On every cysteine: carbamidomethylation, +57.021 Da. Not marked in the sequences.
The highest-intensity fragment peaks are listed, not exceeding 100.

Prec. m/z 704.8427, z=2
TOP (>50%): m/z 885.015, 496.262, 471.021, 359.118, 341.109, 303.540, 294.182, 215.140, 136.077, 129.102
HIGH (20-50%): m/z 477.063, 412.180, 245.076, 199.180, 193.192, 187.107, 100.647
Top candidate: EDNVNVIEAMFK (fairly confident, 90%)
Mods: none
Elemental formula: C61H97N15O21S
Calculated monoisotopic mass: 1407.6704 Da
Precursor mass error: +0.3 ppm
Cleavages seen: 4 of 11
Protein match: Sec1 family protein (H312_02352, A0A059EZG7)
Species: Anncaliia algerae
Measured neutral mass: 1407.671 Da
Ion assignments: 294.18 -> y2, 496.26 -> y4, 245.08 -> b2, 359.12 -> b3, 129.10 -> y1-H2O, 341.11 -> b3-H2O

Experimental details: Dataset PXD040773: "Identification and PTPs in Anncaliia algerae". Sample species: Anncaliia algerae. Sample conditions: material: purified polar tubes from germinated spores; extract: sequential extract: 2.5% SDS, then 2.5% SDS with 100 mM DTT. Proteins were proteolysed with trypsin. The fragmentation method was HCD, and the measurements were made on Q Exactive HF.